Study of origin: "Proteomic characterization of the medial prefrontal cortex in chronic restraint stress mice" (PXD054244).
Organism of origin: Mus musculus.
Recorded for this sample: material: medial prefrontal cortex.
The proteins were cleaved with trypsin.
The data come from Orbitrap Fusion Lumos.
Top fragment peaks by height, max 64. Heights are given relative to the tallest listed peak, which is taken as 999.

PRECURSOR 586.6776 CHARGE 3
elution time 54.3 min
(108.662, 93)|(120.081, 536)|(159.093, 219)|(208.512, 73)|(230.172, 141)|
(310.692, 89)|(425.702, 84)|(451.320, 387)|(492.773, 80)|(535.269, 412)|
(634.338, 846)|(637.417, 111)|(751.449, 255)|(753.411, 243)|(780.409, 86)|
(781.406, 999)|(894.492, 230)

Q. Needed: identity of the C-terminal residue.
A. That is lysine (K).

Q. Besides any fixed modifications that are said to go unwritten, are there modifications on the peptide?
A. Yes, the following: a TMTpro tag on the N-terminus and a TMTpro tag on K10.

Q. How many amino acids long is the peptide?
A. Residue count: 10.

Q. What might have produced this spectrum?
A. (tmtpro)-DDVFIIGGWK(tmtpro)
Probability: 0.99

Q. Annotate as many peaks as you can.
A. 120.081 imm F; 159.093 imm W; 310.692 y2-NH3^2; 451.320 y1; 535.269 b2; 634.338 b3; 751.449 y4; 753.411 a4; 781.406 b4; 894.492 b5

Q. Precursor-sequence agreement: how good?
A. The theoretical m/z is 586.6742, which gives an error of +5.7 ppm.

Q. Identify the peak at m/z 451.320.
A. mz=451.320; ion=y1; description=the last residue (K), charge 1+

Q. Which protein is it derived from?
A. Kelch-like protein 11 (Klhl11, Q8CE33), residues 610 to 619.